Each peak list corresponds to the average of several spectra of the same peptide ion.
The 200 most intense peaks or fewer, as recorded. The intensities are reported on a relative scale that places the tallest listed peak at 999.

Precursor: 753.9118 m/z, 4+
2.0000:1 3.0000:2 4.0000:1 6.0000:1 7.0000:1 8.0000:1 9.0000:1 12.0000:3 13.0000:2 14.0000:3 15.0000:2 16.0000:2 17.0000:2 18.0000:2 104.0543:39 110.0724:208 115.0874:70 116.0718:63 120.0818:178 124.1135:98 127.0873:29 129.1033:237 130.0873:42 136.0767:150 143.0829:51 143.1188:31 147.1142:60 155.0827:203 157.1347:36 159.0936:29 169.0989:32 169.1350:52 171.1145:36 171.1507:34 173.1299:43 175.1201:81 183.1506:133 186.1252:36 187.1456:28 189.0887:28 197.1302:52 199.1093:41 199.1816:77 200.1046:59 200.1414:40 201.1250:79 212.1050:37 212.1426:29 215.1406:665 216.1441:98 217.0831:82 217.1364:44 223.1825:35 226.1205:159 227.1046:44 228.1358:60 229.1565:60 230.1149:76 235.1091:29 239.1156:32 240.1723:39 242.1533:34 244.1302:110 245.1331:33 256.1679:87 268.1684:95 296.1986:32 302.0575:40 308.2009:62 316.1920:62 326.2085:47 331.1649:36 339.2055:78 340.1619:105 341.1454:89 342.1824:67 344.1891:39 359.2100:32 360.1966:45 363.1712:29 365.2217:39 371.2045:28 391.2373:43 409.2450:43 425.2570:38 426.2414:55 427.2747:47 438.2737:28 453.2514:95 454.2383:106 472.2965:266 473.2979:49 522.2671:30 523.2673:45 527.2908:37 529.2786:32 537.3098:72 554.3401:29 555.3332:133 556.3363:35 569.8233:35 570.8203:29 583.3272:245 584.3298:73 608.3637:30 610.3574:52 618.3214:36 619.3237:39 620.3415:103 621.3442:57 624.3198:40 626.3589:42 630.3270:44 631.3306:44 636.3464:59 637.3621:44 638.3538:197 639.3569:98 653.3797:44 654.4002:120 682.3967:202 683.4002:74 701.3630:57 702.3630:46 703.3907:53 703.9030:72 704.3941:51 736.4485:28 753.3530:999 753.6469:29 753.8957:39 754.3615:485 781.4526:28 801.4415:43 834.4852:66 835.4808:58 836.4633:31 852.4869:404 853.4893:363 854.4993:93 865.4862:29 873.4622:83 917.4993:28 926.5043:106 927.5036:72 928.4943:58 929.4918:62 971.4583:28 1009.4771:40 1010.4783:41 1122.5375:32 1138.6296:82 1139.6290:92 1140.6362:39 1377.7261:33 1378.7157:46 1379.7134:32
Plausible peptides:
1. AILN(deam)ALHLTEDN(deam)ILLDLPIQVATTGHSK, strong
PTMs: deamidation on N4 and deamidation on N12
Calculated mass: 3011.6179 Da
Matched intensity: 11%
Residues the ladder does not order: A1-D16, P18-I19, Q20-V21, T24-G25, H26-S27
Peak annotations:
110.0724 → Imm-H
129.1033 → y1-H2O
130.0873 → y1-NH3
147.1142 → y1
157.1347 → a2
342.1824 → y7-H2O 2+
371.2045 → y3
529.2786 → y5
569.8233 → y11 2+
626.3589 → y12 2+
630.3270 → y6
701.3630 → y7
702.3630 → y7 13C
928.4943 → y9
929.4918 → y9 13C
1138.6296 → y11
1139.6290 → y11 13C
1140.6362 → y11 13C2

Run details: Material from Escherichia coli was analysed. How were the ions fragmented? By HCD.